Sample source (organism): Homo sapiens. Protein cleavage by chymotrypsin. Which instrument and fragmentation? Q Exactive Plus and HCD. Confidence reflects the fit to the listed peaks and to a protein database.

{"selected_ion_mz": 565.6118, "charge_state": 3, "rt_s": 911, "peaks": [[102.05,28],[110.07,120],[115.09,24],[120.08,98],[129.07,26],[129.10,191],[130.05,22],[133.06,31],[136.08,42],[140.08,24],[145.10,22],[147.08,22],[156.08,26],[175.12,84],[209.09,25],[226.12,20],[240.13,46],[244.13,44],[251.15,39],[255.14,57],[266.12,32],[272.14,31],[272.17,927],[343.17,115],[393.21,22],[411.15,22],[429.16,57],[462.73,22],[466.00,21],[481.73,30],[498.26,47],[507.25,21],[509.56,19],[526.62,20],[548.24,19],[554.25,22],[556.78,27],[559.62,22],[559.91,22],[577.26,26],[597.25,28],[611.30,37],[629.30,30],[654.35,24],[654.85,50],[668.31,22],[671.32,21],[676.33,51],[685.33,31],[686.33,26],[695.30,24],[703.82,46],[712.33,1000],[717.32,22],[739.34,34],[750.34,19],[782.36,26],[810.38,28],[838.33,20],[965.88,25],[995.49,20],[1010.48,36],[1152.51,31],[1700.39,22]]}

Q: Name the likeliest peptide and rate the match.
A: RDARADAAPAPESDPR
Confidence: confident

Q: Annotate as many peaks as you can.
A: 102.05 [imm(E)]; 175.12 [y1]; 240.13 [int(AAP)]; 255.14 [y2-NH3]; 272.14 [b2]; 272.17 [y2]; 343.17 [b3]; 429.16 [int(PESD)]; 462.73 [b9²⁺]; 498.26 [b10²⁺]; 554.25 [y11-H2O²⁺]; 597.25 [int(PAPESD)]; 611.30 [b12²⁺]; 668.31 [b6-NH3]; 685.33 [b6]; 703.82 [b14-NH3²⁺]; 712.33 [b14²⁺]; 739.34 [b7-NH3]; 810.38 [b8-NH3]; 995.49 [b10]; 1010.48 [y10]

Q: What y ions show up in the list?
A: y1, y2 and y10.